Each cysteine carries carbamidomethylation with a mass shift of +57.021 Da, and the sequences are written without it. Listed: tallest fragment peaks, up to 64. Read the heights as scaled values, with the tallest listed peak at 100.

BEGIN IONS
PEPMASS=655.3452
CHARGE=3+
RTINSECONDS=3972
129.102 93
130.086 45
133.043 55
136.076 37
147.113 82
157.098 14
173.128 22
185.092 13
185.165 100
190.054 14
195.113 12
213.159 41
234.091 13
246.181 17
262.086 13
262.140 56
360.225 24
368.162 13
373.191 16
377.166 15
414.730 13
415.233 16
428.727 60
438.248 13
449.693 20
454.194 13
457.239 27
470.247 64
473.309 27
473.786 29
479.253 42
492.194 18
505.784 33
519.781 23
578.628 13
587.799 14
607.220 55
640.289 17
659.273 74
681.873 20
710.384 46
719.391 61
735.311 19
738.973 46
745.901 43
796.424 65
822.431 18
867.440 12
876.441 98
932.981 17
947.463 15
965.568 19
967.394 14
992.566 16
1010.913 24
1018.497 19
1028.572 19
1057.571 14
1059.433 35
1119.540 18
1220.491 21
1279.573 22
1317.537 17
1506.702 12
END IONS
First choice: VLCTAGPTSRYVADINVK
Confidence in the match: firm, 99%
Competing matches: nothing close
Modified residues: only the fixed ones
Theoretical neutral mass: 1963.0197 Da
Explained intensity: 42%
Backbone bonds with an ion: 10 of 17
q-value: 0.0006
Measured neutral mass: 1963.014 Da
Stretches of unproven order: P7-D14
Annotation: 147.11 y1 | 246.18 y2 | 360.23 y3 | 473.31 y4 | 681.87 y12++ | 710.38 y13++ | 745.90 y14++ | 796.42 y15++ | 876.44 y16++ | 932.98 y17++ | 213.16 b2 | 373.19 b3 | 129.10 y1-H2O | 130.09 y1-NH3 | 867.44 y16-H2O++ | 185.17 a2 | 133.04 C(cam) immonium | 136.08 Y immonium

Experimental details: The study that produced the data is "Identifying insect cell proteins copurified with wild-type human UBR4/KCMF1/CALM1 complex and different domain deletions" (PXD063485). Sample source (organism): Trichoplusia ni. Recorded for this sample: strain: High Five cells; material: purified recombinant human UBR4/KCMF1/CALM1 complex with copurified insect proteins; extract: HisTrap affinity and size-exclusion purification. Digest: trypsin. Recorded with HCD fragmentation (instrument: Orbitrap Exploris 480).